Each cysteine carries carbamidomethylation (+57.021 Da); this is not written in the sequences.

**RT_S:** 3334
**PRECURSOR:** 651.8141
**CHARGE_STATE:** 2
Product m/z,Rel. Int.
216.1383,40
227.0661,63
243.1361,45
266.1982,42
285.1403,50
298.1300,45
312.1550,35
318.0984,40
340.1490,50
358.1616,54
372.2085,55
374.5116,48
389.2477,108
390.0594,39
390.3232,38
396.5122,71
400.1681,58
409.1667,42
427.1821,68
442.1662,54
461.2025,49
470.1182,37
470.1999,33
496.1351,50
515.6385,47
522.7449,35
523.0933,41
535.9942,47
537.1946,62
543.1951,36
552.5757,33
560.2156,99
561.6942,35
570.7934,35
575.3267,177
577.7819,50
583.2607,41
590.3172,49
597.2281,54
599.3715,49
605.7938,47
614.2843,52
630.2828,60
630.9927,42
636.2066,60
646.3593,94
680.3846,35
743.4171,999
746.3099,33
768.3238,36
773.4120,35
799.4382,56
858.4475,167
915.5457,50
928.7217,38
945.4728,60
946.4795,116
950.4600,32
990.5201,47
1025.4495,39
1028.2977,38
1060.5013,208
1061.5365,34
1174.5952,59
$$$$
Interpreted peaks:
389.2477  y3 +TLR
575.3267  y4 +W
646.3593  y5 +A
743.4171  y6 +P
372.2085  y6^2
858.4475  y7 +D
945.4728  y8 +S
1060.5013  y9 +D
243.1361  b2 +EL
358.1616  b3 +D
560.2156  b5 +SD
340.1490  b3-18
427.1821  b4-18
470.1999  int DPAW
Match: ELDSDPAWTLR
Assignment confidence: 0.99
Alternative assignments: none
Modified residues: none; Formula: C57H87N15O20; Share of listed intensity explained: 49%; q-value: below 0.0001; Source protein: Undifferentiated embryonic cell transcription factor 1 (UTF1, F1MEP4); Residues: 198-208; Organism: Bos taurus; Residues the ladder does not order: E1-L2, T9-R11

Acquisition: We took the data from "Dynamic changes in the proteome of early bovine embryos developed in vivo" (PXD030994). Species of origin: Bos taurus. The study follows proteome changes across preimplantation development of bovine embryos produced in vivo in superovulated, inseminated donor cows. Pools of embryos at successive stages (8-12 cell, morula, compact morula, blastocyst in these runs) were compared by label-free spectral counting, with pairwise comparisons between consecutive stages. The digest was prepared with trypsin. Instrument = timsTOF Pro.